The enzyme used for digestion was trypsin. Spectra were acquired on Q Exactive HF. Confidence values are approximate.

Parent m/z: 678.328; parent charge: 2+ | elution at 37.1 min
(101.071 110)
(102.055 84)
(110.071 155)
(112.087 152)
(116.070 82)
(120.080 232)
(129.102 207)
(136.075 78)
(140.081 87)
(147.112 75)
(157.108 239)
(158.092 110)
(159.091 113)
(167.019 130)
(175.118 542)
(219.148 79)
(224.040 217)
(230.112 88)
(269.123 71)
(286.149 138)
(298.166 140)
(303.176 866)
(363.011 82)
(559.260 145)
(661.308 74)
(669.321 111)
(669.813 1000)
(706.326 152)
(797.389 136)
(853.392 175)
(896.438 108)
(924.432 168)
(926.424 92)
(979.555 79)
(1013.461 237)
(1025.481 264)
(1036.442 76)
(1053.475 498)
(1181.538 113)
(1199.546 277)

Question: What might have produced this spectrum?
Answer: RWSEFFAEQR (99%)

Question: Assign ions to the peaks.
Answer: 101.071: imm. Q; 102.055: imm. E; 112.087: imm. R-NH3; 120.080: imm. F; 157.108: y1-H2O; 158.092: y1-NH3; 159.091: imm. W; 175.118: y1; 286.149: y2-NH3; 303.176: y2; 559.260: b4; 669.321: precursor-H2O^2; 669.813: precursor-NH3^2; 706.326: b5; 797.389: y6; 853.392: b6; 896.438: a7; 924.432: b7; 926.424: y7; 1013.461: y8; 1025.481: a8; 1036.442: b8-NH3; 1053.475: b8; 1181.538: b9; 1199.546: y9

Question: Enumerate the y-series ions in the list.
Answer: y1, y2, y6, y7, y8 and y9.

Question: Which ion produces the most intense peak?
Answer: The ion precursor-NH3^2 gives the peak at m/z 669.813; it corresponds to the whole peptide after loss of ammonia.